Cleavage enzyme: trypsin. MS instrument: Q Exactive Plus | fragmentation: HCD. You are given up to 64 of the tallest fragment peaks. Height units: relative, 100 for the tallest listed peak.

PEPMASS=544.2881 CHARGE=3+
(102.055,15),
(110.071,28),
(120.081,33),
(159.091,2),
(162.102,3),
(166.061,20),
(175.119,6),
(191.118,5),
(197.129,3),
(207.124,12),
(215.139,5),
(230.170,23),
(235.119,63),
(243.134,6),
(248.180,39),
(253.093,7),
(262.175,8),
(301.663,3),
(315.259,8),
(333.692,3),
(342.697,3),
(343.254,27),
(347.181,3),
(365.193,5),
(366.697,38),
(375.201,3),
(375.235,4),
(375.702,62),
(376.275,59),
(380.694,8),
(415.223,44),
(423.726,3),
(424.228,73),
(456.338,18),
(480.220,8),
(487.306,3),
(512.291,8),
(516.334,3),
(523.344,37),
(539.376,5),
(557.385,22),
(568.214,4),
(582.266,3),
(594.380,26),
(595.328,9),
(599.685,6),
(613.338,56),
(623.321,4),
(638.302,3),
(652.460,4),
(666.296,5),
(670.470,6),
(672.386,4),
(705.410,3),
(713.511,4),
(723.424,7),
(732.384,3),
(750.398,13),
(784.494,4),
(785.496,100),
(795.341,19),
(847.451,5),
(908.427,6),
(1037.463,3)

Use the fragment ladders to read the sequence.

The precursor has m/z 544.2881 and charge 3+, which gives a neutral mass of 1629.842 Da.

Series: y; read from: C-terminus; start: water plus a proton (19.018):
y1 376.275: +357.257 = K(+229.16)
y2 523.344: +147.069 = F
y3 594.380: +71.036 = A
y4 723.424: +129.044 = E
Delta mass, final y ion to intact peptide (MH+): 907.43 = a stretch of undetermined residues

The b-ion series, read from the N-terminus, with a start of 1.007 (one proton):
b(n) 365.193: +364.186 = a stretch of undetermined residues
b(n) 480.220: +115.027 = D
b(n) 666.296: +186.076 = W
b(n) 795.341: +129.045 = E
b(n) 908.427: +113.086 = L/I
b(n) 1037.463: +129.036 = E
The last b ion falls 575.38 short of MH+ minus water, which corresponds to a stretch of undetermined residues

These steps get as far as [364.186]DWELEAFK[TMT6plex], leaving the gaps open. Any L could be I.

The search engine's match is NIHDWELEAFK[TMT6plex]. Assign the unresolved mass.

- NIH: calculated 364.186, observed 364.186
Calculated mass 1629.835 Da; observed 1629.842 Da.

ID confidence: firm, 99%
Annotation:
mz,ion
102.055,imm(E)
110.071,imm(H)
120.081,imm(F)
159.091,imm(W)
230.170,whole tag
262.175,y2++
347.181,b3-H2O
365.193,b3
376.275,y1
480.220,b4
523.344,y2
568.214,int. HDWE
594.380,y3
638.302,a5
666.296,b5
705.410,y4-H2O
723.424,y4
795.341,b6
908.427,b7
1037.463,b8